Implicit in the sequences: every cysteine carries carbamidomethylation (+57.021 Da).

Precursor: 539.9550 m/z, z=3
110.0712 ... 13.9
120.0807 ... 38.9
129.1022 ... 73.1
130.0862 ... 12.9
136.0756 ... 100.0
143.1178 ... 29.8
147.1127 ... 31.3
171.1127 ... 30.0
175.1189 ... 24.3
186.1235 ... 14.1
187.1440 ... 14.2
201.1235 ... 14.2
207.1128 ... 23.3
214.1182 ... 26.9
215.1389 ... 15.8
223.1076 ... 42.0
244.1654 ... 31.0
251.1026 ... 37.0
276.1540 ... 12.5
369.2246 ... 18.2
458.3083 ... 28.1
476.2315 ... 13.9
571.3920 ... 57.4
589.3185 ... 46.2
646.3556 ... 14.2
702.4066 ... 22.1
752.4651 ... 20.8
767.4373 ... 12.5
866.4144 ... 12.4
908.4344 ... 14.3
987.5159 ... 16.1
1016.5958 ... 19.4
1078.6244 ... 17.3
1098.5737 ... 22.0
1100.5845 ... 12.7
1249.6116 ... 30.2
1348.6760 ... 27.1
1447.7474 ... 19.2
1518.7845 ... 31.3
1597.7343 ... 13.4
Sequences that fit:
#1 YDIKPNNAILAEEK, probability 90%
Calculated monoisotopic mass: 1616.8410 Da; Precursor error: +1.3 ppm; Order not fixed by the main ion series: Y1-K4, P5-A8, A11-E12
Annotated peaks: y1 147.1127, y2 276.1540, y4 476.2315, y5 589.3185, y6 702.4066, y10 1098.5737, y1-H2O 129.1022, y1-NH3 130.0862, a2 251.1026, Y immonium 136.0756

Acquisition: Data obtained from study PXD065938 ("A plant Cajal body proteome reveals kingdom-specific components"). The sample comes from Nicotiana benthamiana. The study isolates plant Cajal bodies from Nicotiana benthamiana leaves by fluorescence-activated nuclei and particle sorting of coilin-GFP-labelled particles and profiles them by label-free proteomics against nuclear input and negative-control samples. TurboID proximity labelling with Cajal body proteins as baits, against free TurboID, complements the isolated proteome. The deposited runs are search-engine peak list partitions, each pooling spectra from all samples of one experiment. Conditions of this sample: material: leaf nuclear fractions and isolated Cajal bodies; extract: fluorescence-activated sorted nuclei and particles, crosslink reversed; method: label-free, Orbitrap Exploris 480, top20 HCD; pooled peak list. Digestion: trypsin. Note that fragments of known charge are reported as if singly charged.